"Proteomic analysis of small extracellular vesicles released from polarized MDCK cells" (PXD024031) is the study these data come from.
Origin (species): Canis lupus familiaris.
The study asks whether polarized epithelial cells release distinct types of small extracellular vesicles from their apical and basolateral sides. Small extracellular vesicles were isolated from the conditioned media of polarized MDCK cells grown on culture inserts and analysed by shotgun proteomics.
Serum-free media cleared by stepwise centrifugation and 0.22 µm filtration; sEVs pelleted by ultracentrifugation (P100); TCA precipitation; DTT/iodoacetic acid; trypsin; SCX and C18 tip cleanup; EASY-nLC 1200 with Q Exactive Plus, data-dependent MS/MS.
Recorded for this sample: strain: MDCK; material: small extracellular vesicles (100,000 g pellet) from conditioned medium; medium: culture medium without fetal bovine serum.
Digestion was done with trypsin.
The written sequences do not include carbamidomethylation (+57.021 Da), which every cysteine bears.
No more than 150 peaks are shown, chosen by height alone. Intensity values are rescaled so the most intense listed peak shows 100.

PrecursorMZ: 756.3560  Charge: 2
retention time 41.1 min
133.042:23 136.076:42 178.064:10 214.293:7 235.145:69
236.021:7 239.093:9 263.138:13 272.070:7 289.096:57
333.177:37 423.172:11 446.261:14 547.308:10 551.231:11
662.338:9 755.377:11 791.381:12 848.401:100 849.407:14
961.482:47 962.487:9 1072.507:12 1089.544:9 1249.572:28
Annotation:
- y3, 333.177
- y4, 446.261
- y5, 547.308
- y6, 662.338
- y7, 791.381
- y8, 848.401
- y9, 961.482
- y10, 1089.544
- y11, 1249.572
- b2, 263.138
- b3, 423.172
- b4, 551.231
- y10-NH3, 1072.507
- a2, 235.145
- int. CQ, 289.096
- immonium C(cam), 133.042
- immonium Y, 136.076
- y8 13C, 849.407
- y9 13C, 962.487
Interpretation: YVCQIGEDTIGEK [almost certain, 99%]
PTMs: only the fixed ones
Theoretical neutral mass: 1510.6974 Da
Protein match: Polymeric immunoglobulin receptor (PIGR, A0A8C0NZ07)
Protein's organism: Canis lupus
Measured neutral mass: 1510.697 Da
Order not shown by the fragments: Y1-V2, G11-K13